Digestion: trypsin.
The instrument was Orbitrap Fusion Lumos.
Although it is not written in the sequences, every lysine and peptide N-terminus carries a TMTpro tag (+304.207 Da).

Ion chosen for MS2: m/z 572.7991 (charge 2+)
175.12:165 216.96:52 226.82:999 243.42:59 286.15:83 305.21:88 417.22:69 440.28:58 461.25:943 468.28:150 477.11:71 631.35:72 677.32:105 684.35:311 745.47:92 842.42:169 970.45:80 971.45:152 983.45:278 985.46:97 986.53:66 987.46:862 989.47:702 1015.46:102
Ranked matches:
#1 YTDTGAGR: 90%
Modified residues: only the fixed ones
Formula: C42[13C]7H78N12[15N]2O17
Calculated monoisotopic mass: 1143.5845 Da
Intensity explained: 36%
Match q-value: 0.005
Order taken from the database: T2-D3, T4-G5, A6-G7
Peak labels:
175.12,y1
461.25,y5
677.32,y7
468.28,b1
684.35,b3
842.42,b5
286.15,y3-17
440.28,a1
305.21,intact tag